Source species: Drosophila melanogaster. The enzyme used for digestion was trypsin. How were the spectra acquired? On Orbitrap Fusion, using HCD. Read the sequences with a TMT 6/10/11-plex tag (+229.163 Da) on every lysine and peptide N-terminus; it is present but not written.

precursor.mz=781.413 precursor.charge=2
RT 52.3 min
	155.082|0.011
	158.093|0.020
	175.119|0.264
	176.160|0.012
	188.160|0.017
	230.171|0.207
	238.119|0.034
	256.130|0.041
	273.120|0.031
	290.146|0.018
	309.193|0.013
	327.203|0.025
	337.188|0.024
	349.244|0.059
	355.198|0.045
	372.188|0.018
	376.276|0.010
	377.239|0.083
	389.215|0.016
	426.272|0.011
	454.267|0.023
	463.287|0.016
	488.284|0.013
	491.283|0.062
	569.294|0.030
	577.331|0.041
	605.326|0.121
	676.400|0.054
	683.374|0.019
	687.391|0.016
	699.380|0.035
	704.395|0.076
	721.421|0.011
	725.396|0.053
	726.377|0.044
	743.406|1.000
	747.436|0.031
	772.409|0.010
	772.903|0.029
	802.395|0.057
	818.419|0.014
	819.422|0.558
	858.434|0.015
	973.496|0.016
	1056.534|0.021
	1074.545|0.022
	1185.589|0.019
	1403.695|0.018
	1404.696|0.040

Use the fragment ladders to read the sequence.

With m/z 781.413 and charge 2+, the precursor has a neutral mass of 1560.811 Da.

For the y series, read from the C-terminus and start from water plus a proton (19.018):
y1 175.119: +156.101 = R
y2 290.146: +115.027 = D
y3 389.215: +99.069 = V
y4 488.284: +99.069 = V
y(n) 743.406: +255.122 = an unassigned stretch
y(n) 858.434: +115.028 = D
y(n) 1185.589: +327.155 = an unassigned stretch
From the last y ion up to MH+: 376.23 = F with the terminal +229.16

b series from the N-terminal end, starting value H+ (1.007):
b1 377.239: +376.232 = F with the terminal +229.16
b2 491.283: +114.044 = N
b3 605.326: +114.043 = N
b4 704.395: +99.069 = V
b5 819.422: +115.027 = D
b7 973.496: +154.074 = maybe G + P; order not shown
b8 1074.545: +101.049 = T

Putting the steps together: FNNVD<154.074>TVVDR. This is not a full sequence.

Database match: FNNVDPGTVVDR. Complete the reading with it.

PG weighs 154.074, for the gap of 154.074.
The whole peptide comes to 1560.810 Da, against 1560.811 measured.

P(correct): 99%
Assigned peaks: 155.082 PG internal, 158.093 y(1)-17, 175.119 y(1), 230.171 intact tag, 238.119 PGT-18 internal, 256.130 PGT internal, 273.120 y(2)-17, 290.146 y(2), 349.244 a(1), 355.198 PGTV internal, 372.188 y(3)-17, 377.239 b(1), 389.215 y(3), 454.267 PGTVV internal, 463.287 a(2), 488.284 y(4), 491.283 b(2), 569.294 PGTVVD internal, 577.331 a(3), 605.326 b(3), 676.400 a(4), 704.395 b(4), 725.396 y(7)-18, 726.377 y(7)-17, 743.406 y(7), 772.409 prec-18^2+, 772.903 prec-17^2+, 802.395 b(5)-17, 819.422 b(5), 858.434 y(8), 973.496 b(7), 1056.534 b(8)-18, 1074.545 b(8), 1185.589 y(11)